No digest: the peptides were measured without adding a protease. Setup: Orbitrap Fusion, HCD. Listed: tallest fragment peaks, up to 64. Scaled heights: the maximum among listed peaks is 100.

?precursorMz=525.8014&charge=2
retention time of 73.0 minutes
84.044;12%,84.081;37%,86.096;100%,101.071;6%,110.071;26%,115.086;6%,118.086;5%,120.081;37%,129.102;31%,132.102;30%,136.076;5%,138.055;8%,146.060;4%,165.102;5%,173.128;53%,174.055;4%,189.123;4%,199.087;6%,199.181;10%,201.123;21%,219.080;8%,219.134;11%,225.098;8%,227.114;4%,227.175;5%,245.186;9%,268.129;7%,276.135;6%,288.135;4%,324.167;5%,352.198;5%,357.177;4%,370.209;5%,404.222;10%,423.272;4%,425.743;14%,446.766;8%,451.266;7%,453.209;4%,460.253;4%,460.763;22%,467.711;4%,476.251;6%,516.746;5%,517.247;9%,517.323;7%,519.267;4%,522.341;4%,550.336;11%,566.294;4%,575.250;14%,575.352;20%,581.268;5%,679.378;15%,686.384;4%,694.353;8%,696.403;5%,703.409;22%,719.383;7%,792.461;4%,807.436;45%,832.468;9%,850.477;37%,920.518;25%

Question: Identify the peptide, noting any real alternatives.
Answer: SLFQSRISL
Estimated probability: 99%

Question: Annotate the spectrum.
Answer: 84.044 imm(Q-NH3), 86.096 imm(L/I), 101.071 imm(Q), 120.081 imm(F), 132.102 y1, 173.128 a2, 201.123 b2, 219.134 y2, 276.135 internal-FQ, 425.743 y7^2, 460.253 b8^2, 476.251 b4, 519.267 internal-FQSR, 575.352 y5, 686.384 y6-NH3, 703.409 y6, 719.383 b6, 832.468 b7, 850.477 y7

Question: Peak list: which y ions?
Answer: y1, y2, y5, y6 and y7.

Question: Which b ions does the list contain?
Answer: b2, b4, b6, b7 and b8.